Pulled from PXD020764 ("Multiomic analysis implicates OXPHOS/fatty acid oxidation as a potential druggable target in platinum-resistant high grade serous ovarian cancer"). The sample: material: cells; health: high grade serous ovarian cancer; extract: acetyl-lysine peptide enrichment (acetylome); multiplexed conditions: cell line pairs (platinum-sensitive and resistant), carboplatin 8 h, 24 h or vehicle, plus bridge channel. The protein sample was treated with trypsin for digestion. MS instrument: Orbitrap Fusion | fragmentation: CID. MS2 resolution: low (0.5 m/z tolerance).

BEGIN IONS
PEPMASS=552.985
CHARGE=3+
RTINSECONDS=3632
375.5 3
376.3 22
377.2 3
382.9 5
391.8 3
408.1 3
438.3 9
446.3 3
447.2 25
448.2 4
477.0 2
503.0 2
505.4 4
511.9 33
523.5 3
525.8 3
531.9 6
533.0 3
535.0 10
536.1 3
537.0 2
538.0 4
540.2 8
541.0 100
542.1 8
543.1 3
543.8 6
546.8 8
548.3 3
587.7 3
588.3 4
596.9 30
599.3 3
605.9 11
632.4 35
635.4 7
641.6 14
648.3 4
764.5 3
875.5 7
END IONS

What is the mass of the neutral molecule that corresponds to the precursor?
1655.933 Da [(m/z − 1.00728) × 3].

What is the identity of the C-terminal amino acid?
K, lysine.

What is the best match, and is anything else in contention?
1. (tmt)-AFSIGK(ac)M(ox)STAK(tmt): 0.99

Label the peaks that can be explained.
376.3 is y1 | 447.2 is y2 | 548.3 is y3 | 635.4 is y4 | 391.8 is y5(2+) | 505.4 is y7(2+) | 535.0 is b3 | 648.3 is b4 | 875.5 is b6 | 438.3 is b6(2+) | 511.9 is b7(2+) | 641.6 is b10(2+) | 632.4 is b10-H2O(2+) | 377.2 is y1 isotope | 536.1 is b3 isotope

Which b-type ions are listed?
b3, b4, b6, b7 and b10.

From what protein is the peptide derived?
U2 snRNP-associated SURP motif-containing protein (U2SURP, O15042), residues 83 to 93.

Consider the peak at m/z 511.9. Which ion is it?
The peak at m/z 511.9 is the ion b7(2+), which here means the first 7 residues (AFSIGKM), charge 2+.

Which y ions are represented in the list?
y1, y2, y3, y4, y5 and y7.